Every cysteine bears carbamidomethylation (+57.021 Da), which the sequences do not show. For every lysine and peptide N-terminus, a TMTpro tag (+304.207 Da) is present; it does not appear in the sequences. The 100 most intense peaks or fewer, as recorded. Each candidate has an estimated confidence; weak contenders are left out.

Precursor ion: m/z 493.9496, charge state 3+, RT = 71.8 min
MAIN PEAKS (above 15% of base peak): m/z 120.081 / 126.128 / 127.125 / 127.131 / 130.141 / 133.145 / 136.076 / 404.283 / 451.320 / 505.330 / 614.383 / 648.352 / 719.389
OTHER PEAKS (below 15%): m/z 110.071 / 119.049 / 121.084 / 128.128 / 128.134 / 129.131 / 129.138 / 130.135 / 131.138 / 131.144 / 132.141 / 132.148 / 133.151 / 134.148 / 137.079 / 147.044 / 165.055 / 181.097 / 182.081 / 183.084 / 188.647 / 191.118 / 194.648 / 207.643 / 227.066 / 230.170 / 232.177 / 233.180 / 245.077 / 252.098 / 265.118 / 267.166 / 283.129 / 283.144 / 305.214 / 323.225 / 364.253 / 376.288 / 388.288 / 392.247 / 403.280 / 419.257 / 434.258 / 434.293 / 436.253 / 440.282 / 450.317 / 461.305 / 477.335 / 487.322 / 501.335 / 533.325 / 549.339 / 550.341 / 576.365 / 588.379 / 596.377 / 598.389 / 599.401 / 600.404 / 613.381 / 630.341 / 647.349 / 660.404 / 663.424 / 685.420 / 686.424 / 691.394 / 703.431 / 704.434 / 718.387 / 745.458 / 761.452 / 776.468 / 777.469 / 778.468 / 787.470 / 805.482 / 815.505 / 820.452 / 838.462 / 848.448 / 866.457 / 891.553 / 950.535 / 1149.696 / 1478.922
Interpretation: VEDAFYK [firm, 99%]
Chemical formula: C57[13C]14H108N10[15N]4O19
Calculated monoisotopic mass: 1478.8266 Da
Precursor error: +0.2 ppm
Matched intensity: 87%
Bonds covered: 6 of 6
Taxon: Rattus norvegicus
Residues the ladder does not order: none
Fragment annotation: 120.081 immonium F, 121.084 immonium F iso1, 126.128 reporter ion, 127.125 reporter ion, 127.131 reporter ion, 128.128 reporter ion, 128.134 reporter ion, 129.131 reporter ion, 129.138 reporter ion, 130.135 reporter ion, 130.141 reporter ion, 131.138 reporter ion, 131.144 reporter ion, 132.141 reporter ion, 132.148 reporter ion, 133.145 reporter ion, 133.151 reporter ion, 134.148 reporter ion, 136.076 immonium Y, 137.079 immonium Y iso1, 227.066 internal ED-18, 245.077 internal ED, 305.214 intact tag, 376.288 a1, 404.283 b1, 434.293 y1-17, 451.320 y1, 505.330 a2, 533.325 b2, 596.377 y2-18, 614.383 y2, 630.341 b3-18, 648.352 b3, 691.394 a4, 719.389 b4, 761.452 y3, 838.462 a5, 848.448 b5-18, 866.457 b5

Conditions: The biological material was derived from Rattus norvegicus. Conditions of this sample: material: hippocampus; time: young adult (8 weeks old at start); tmt mix: ethanol gavage and water gavage rats; fraction: 1. enzyme=trypsin. Measurements were performed with Q Exactive HF as the instrument.